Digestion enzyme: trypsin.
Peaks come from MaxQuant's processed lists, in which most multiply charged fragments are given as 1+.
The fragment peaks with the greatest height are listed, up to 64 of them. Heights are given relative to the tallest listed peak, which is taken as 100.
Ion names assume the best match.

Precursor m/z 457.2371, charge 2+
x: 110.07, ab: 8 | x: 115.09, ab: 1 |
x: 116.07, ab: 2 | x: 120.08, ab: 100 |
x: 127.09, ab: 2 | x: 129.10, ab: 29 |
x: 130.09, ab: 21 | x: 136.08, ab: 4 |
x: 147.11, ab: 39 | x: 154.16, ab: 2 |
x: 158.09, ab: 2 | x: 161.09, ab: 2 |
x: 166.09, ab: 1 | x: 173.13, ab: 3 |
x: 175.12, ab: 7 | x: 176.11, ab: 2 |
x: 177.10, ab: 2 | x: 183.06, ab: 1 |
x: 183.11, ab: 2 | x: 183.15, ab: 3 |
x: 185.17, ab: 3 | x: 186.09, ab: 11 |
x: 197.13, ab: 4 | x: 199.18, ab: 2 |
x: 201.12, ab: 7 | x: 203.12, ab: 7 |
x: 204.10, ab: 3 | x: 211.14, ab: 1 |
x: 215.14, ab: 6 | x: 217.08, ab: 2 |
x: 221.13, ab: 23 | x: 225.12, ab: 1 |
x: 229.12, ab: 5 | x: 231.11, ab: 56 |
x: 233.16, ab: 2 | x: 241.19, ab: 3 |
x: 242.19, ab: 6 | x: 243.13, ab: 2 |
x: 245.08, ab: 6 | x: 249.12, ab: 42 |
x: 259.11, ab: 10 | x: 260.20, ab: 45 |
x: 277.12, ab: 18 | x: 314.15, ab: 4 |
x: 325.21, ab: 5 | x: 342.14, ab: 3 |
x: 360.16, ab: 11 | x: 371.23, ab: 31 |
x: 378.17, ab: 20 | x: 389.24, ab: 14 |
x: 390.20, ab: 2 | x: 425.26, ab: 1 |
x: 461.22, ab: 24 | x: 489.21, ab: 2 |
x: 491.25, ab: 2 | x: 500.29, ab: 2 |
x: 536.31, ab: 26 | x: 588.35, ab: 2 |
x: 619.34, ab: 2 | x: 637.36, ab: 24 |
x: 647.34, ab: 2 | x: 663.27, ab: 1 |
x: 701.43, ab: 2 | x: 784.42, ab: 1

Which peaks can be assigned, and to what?
147.11 → y1+
260.20 → y2+
389.24 → y3+
536.31 → y4+
637.36 → y5+
784.42 → y6+
277.12 → b2+
378.17 → b3+
129.10 → y1-H2O+
130.09 → y1-NH3+
242.19 → y2-H2O+
371.23 → y3-H2O+
619.34 → y5-H2O+
259.11 → b2-H2O+
360.16 → b3-H2O+
249.12 → a2+
215.14 → internal EL-CO
225.12 → internal EL-H2O
243.13 → internal EL
390.20 → internal FEL
491.25 → internal TFEL
120.08 → imm. F

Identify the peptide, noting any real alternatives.
EFTFELK (99%)

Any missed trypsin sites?
No missed cleavages.

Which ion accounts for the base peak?
The m/z 120.08 peak is imm. F, meaning the immonium ion of phenylalanine.